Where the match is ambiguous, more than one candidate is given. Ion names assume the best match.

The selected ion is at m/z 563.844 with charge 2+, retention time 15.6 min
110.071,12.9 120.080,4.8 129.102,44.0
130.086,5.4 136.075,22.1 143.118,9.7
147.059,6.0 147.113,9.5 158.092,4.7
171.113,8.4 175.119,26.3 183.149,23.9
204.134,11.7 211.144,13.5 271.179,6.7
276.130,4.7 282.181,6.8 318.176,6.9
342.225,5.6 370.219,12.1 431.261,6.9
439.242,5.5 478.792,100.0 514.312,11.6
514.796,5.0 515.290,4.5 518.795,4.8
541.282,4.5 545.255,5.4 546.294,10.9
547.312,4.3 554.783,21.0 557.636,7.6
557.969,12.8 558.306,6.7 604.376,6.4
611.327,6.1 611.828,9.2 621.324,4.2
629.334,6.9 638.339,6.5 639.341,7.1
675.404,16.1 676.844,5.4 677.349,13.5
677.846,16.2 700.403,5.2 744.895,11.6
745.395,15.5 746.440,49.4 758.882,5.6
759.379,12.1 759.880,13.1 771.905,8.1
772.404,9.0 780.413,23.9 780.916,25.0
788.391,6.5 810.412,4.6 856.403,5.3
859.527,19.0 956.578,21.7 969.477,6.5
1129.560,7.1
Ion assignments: 147.11 y1; 675.40 y6; 746.44 y7; 859.53 y8; 956.58 y9; 478.79 y9^2+; 514.31 y10^2+; 171.11 b2; 129.10 y1-18; 130.09 y1-17; 143.12 a2; 282.18 internal APL
Call: VAPLAASLKEK
Conf.: 99%
Modified residues: none | Molecular formula: C51H91N13O15 | Monoisotopic mass: 1125.6758 Da | Explained intensity: 38% | Bond coverage: 6 of 10 | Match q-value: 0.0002 | Protein: Diaminopimelate decarboxylase (lysA, B2UQ22) | Species: Akkermansia muciniphila

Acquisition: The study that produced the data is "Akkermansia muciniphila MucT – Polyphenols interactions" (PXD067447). Derived from Akkermansia muciniphila ATCC BAA-835. Sample details: strain: MucT (ATCC BAA-835); material: cells; medium: basal medium; treatment: vehicle control; time: 21 h. Digestion of the proteins employed trypsin. Fragment spectra were generated by HCD and measured on Orbitrap Exploris 480.